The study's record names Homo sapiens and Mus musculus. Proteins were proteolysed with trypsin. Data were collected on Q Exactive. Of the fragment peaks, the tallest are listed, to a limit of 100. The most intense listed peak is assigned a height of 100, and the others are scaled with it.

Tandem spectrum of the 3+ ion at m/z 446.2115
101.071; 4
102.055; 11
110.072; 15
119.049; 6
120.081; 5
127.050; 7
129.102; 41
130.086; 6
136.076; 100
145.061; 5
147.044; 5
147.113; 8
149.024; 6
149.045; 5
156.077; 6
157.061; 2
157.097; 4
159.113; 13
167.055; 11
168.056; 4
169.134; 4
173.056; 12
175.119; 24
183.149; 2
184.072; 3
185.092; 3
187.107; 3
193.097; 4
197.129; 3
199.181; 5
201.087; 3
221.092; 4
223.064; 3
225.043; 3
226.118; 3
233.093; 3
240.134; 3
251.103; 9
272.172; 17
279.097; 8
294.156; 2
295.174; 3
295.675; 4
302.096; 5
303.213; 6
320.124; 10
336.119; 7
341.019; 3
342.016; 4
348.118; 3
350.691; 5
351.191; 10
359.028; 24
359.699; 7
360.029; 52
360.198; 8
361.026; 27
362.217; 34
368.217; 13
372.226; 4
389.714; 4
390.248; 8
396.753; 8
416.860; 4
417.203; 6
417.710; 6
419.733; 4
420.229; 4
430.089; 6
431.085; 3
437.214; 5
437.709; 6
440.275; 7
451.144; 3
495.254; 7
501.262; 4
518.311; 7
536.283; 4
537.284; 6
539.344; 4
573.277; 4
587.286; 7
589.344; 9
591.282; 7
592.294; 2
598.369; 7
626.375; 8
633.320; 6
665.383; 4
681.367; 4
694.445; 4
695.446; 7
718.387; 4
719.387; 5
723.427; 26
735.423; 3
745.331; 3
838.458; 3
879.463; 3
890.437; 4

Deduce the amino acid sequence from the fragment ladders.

Precursor: m/z 446.2115; charge: 3+; neutral mass: 1335.613 Da.

Reading the y ions from the C-terminus, with water plus a proton (19.018) as the start:
y1 175.119: +156.101 = R
y2 303.213: +128.094 = K
y3 440.275: +137.062 = H
y4 539.344: +99.069 = V
y5 626.375: +87.031 = S
y6 723.427: +97.052 = P
y7 838.458: +115.031 = D
Remaining mass between the last y ion and MH+: 498.16 = an open gap

Start at 1.007 (a proton) and follow the b series from the N-terminus:
b2 221.092: +220.085 = perhaps G + Y (order unknown)
b3 336.119: +115.027 = D

Joining the ladders at b 336.119 and y 838.458: 163.05 = Y

Result: [220.085 Da]DYDPSVHKR, incomplete where a mass is shown.

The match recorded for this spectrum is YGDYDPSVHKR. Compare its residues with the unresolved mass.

YG weighs 220.085, for the gap of 220.085.
The whole peptide comes to 1335.621 Da, against 1335.613 measured.

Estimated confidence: 0.90
Peak identities:
mz,ion
110.072,Imm-H
136.076,Imm-Y
175.119,y1
193.097,a2
221.092,b2
303.213,y2
336.119,b3
362.217,y6^2
419.733,y7^2
440.275,y3
451.144,internal-GDYD
501.262,y8^2
539.344,y4
587.286,y10^2
626.375,y5
723.427,y6
838.458,y7